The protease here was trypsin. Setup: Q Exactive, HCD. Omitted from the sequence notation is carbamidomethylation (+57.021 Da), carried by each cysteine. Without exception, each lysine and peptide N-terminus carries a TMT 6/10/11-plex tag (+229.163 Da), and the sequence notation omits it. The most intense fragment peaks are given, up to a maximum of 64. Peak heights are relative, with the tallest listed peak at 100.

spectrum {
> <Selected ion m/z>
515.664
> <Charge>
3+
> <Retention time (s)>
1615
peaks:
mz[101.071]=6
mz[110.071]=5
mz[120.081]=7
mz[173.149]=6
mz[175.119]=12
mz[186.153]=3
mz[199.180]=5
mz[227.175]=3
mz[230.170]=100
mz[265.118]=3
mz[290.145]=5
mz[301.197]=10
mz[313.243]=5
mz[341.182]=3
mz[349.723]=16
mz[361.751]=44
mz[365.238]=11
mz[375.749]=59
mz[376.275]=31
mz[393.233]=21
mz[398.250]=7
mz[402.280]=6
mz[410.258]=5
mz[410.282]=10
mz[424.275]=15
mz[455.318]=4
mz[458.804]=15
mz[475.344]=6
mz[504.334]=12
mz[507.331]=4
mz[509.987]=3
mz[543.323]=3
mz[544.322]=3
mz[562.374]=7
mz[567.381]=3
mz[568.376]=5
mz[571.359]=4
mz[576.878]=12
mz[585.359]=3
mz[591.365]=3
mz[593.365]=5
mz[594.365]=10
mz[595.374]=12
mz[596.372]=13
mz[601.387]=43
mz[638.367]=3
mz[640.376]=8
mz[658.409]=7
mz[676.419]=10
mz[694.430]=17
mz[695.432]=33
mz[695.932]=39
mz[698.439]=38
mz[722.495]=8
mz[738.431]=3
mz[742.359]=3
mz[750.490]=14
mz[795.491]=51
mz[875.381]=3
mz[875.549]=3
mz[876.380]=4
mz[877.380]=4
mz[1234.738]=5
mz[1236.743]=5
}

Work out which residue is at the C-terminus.
Lysine, symbol K.

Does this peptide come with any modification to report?
Nope.

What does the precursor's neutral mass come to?
Taking the proton mass 1.00728 off the m/z and then multiplying by 3 gives 1543.970 Da.

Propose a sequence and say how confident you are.
YKPPPQK (almost certain, 99%)

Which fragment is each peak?
101.07 imm. Q; 230.17 whole tag; 301.20 y3^2; 349.72 y4^2; 365.24 a1; 375.75 b2^2; 376.28 y1; 393.23 b1; 398.25 y5^2; 424.28 b3^2; 455.32 internal KP; 504.33 y2; 509.99 precursor-17^3; 576.88 y6^2; 585.36 b6^2; 601.39 y3; 698.44 y4; 722.50 a2; 750.49 b2; 795.49 y5

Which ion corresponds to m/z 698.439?
Ion y4 is the peak at m/z 698.439: the last 4 residues (PPQK), charge 1+.

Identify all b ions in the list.
b1, b2, b3 and b6.

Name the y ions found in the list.
y1, y2, y3, y4, y5 and y6.

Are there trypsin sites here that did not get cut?
It has none.